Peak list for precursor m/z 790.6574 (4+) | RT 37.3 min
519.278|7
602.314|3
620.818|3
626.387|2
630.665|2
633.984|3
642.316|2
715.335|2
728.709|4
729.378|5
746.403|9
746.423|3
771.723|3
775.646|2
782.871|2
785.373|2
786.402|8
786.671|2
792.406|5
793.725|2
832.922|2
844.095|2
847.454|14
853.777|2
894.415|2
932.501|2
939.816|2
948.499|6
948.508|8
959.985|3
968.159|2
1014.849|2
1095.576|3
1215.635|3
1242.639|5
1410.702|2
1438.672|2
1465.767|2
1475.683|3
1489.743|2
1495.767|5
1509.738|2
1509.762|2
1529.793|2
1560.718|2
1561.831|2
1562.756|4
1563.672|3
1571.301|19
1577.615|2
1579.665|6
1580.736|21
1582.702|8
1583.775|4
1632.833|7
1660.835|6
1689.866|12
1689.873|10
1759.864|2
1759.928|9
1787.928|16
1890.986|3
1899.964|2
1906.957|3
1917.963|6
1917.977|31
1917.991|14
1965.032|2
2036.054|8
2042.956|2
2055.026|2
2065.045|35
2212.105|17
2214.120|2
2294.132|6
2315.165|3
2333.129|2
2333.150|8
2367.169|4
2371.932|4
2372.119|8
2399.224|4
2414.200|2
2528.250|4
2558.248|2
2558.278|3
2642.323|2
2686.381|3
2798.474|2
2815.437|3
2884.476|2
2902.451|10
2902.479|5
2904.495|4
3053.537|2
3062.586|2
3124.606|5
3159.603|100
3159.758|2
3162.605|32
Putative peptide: TGVSEKPKPQVTNEHGVEFFTTNIGDVTK, probability 0.99
Error: +3.8 ppm; Intensity explained: 47%; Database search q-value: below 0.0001; Protein: N-acetylmuramoyl-L-alanine amidase (D1632_14775, A0A3M7L9E0); Species: Chryseobacterium nematophagum
Ions assigned: y5 519.28, b6 602.31, y7-NH3 729.38, y7 746.40, b21^3+ 771.72, parent-NH3^4+ 786.40, y15^2+ 832.92, y8 847.45, y9 948.50, y26^3+ 968.16, y10 1095.58, y11 1242.64, b14 1495.77, y14-H2O 1509.76, y28^2+ 1529.79, b15 1632.83, b16 1689.87, b18-H2O 1899.96, b18 1917.96, b19 2065.05, b20 2212.11, y21-H2O 2315.17, y21 2333.15, b22 2414.20, b23 2528.25, y23 2558.28, y24 2686.38, y25 2815.44, y26-H2O 2884.48, y26 2902.45, parent 3159.60

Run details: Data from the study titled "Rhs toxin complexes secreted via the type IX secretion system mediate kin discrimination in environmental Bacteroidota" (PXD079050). Derived from Chryseobacterium nematophagum. Recorded for this sample: material: culture supernatant (secreted proteins); time: overnight culture; extract: TCA precipitation. Digestion enzyme: trypsin. Recorded on timsTOF HT.